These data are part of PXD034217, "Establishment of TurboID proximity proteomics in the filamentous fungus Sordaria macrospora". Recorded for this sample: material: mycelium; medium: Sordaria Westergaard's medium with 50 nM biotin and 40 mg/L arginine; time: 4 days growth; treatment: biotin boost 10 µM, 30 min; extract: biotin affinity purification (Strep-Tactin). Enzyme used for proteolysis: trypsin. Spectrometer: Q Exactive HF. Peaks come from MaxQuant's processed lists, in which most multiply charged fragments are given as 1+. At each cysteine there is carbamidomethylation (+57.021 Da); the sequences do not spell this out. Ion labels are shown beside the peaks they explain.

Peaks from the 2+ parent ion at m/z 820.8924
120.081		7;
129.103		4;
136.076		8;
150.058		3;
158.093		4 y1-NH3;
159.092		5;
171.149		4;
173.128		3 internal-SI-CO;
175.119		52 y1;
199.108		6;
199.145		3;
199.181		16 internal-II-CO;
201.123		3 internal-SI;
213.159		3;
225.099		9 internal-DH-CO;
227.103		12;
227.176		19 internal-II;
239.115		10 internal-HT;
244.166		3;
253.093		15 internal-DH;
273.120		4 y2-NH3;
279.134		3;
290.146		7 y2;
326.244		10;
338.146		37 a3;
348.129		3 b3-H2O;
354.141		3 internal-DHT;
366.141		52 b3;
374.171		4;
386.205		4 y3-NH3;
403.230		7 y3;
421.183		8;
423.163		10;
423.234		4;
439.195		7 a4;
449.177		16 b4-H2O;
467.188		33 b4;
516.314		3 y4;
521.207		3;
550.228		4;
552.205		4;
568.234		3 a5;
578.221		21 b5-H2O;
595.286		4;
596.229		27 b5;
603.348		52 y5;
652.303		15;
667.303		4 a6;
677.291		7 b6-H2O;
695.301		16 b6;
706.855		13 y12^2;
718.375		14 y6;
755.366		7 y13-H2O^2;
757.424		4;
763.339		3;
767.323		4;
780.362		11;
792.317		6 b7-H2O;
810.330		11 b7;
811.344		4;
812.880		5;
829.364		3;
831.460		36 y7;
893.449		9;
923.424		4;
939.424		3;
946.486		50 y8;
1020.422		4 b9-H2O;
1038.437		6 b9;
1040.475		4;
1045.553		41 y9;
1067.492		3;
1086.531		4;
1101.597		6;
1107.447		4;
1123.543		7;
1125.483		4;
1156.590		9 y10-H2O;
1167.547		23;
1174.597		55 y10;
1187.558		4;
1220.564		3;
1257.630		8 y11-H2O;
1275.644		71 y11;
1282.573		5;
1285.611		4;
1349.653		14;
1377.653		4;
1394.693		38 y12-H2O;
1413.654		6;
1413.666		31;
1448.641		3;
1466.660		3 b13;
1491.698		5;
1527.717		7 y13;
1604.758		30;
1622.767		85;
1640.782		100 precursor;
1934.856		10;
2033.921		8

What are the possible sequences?
(+42.01)-ADHTEVDLDSIIDR (0.99)

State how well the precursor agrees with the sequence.
The m/z calculates to 820.8917, so the error is +0.8 ppm.